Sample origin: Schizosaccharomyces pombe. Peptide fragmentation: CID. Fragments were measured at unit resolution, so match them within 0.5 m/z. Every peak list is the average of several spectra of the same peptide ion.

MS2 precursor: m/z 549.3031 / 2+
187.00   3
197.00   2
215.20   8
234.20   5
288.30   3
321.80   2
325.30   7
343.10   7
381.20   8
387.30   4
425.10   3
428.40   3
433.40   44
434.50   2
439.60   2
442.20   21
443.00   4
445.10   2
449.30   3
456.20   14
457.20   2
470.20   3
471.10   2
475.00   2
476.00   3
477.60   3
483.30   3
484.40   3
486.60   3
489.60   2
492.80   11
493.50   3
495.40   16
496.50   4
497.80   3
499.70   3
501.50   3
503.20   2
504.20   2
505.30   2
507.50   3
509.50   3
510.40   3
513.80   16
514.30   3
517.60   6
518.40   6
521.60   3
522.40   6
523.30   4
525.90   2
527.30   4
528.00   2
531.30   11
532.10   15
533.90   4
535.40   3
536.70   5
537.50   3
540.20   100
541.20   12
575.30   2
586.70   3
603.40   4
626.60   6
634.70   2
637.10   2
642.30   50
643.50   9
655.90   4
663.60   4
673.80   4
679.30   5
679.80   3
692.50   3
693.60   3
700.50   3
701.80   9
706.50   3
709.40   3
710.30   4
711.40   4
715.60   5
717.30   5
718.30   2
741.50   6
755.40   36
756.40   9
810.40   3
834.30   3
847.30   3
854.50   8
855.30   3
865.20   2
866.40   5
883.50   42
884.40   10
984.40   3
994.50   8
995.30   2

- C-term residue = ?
  K, that is, lysine.

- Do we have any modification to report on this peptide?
  The answer is no.

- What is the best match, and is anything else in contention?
  LTQLFNFSK [firm]

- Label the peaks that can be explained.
  precursor-H2O++ (540.20), y5 (642.30), y7-H2O++ (433.40), y7 (883.50), y6 (755.40), y7++ (442.20), y4 (495.40), b4 (456.20), y8++ (492.80), y7 isotope (884.40), y6 isotope (756.40), b2 (215.20), y3 (381.20), b3 (343.10), y2 (234.20), b6 (717.30), y4 isotope (496.50), b5 (603.40), b4 isotope (457.20), b6 isotope (718.30)

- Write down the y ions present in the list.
  y2, y3, y4, y5, y6, y7 and y8.

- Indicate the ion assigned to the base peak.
  The peak at m/z 540.20 comes from precursor-H2O++, that is, the whole peptide after loss of water.

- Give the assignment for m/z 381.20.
  That's y3 at m/z 381.20, in other words the last 3 residues (FSK), charge 1+.

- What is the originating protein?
  Protein cft1 (cft1, O74733), residues 650 to 658.